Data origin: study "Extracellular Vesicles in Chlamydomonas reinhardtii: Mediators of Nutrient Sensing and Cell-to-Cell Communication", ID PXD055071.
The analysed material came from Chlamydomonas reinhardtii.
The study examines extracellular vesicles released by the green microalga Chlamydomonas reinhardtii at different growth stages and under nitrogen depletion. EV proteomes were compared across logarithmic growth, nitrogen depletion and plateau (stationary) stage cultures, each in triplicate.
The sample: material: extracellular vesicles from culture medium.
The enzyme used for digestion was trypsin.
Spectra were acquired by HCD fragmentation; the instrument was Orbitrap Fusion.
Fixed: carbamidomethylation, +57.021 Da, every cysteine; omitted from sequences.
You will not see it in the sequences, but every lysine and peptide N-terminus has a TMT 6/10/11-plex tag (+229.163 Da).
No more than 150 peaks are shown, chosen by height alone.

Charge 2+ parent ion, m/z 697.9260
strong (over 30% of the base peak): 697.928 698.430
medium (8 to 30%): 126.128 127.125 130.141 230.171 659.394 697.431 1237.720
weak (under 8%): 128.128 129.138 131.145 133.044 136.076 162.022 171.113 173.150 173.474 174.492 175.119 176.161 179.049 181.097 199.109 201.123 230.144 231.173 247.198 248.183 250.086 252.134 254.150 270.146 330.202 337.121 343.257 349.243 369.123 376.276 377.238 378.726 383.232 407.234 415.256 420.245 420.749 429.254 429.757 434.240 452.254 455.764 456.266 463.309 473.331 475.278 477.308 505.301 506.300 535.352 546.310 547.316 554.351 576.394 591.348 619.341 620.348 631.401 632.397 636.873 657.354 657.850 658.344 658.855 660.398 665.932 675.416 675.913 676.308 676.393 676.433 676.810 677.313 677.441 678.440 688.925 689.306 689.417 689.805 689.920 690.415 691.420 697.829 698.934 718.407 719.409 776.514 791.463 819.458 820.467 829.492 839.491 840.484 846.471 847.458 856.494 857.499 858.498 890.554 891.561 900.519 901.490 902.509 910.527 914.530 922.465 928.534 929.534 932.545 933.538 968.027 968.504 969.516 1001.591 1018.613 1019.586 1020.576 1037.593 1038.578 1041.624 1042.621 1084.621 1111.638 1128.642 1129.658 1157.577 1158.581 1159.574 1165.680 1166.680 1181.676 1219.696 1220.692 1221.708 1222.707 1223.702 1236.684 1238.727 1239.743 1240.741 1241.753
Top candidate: FQNVTLSK - 0.99
Chemical formula: C58[13C]8H109N13[15N]2O17
Backbone bonds with an ion: 7 of 7
From protein: UDP-arabinopyranose mutase (EZY11, A2PZC2)
Observed mass: 1393.837 Da
Explained peaks: parent++ 697.93; parent++ isotope 698.43; tag reporter 130.14; tag reporter 126.13; tag reporter 127.13; whole tag 230.17; y4 677.44; parent-NH3++ 689.42; y1 376.28; b3 619.34; b4 718.41; y7 1018.61; b1 377.24; y2 463.31; b5 819.46; y6 890.55; y3 576.39; parent-NH3++ isotope 689.92; b2 505.30; b6 932.55; a4 690.42; parent++ 2nd isotope 698.93; parent-H2O++ 688.93; y5 776.51; a1 349.24; y7-NH3 1001.59; b3 isotope 620.35; tag reporter 129.14; y4 isotope 678.44; tag reporter 128.13; b6-H2O 914.53; y6 isotope 891.56; b5 isotope 820.47; b4 isotope 719.41; tag reporter 131.15; a2 477.31; a3 591.35; a4 isotope 691.42; whole tag isotope 231.17; a5 791.46; b2 isotope 506.30